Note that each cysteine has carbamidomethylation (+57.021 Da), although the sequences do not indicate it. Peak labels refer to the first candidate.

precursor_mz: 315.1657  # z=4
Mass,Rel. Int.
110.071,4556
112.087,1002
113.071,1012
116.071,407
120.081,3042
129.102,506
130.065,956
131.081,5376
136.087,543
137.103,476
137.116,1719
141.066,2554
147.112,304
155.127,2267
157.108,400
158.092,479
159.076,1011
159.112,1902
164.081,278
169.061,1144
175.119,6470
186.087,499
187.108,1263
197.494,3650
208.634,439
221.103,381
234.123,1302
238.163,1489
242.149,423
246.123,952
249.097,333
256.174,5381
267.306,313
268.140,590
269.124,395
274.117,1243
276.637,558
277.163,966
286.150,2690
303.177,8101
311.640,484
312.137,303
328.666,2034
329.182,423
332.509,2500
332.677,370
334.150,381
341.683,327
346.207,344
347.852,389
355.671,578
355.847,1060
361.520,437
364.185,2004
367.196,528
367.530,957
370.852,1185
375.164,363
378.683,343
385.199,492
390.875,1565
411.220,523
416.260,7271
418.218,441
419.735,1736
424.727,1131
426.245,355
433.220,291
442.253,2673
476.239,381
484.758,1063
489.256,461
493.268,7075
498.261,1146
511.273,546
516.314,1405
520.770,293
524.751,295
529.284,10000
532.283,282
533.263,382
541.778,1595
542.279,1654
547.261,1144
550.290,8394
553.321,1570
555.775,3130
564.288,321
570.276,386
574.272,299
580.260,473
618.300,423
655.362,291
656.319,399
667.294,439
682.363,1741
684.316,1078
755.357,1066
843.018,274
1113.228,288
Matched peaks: imm H (110.071), imm R-NH3 (112.087), imm F (120.081), a2 (131.081), b2-H2O (141.066), y1-H2O (157.108), y1-NH3 (158.092), b2 (159.076), y1 (175.119), internal AN (186.087), y3++ (208.634), internal IQ (242.149), y4++ (277.163), y2-NH3 (286.150), y2 (303.177), y7+++ (329.182), y5-H2O++ (332.677), y5++ (341.683), y8+++ (367.196), y9+++ (390.875), y6-NH3++ (411.220), y3 (416.260), internal NFR (418.218), y6++ (419.735), internal FRE (433.220), y7-NH3++ (484.758), internal ANFR (489.256), y7++ (493.268), b9-H2O++ (533.263), y8-NH3++ (541.778), y8-NH3++ isotope (542.279), internal NFRE (547.261), y8++ (550.290), y4 (553.321), internal FREH (570.276), y5 (682.363)
Assignment: SANFREHIQR
Estimated probability: 0.99
PTMs: none
Precursor mass error: -3.0 ppm
Share of listed intensity explained: 52%
Cleavages seen: 9 of 9
Precursor neutral mass: 1256.634 Da
Stretches of unproven order: none

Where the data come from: This sample is of Homo sapiens origin. Protein cleavage by trypsin. Precursor fragmentation: HCD.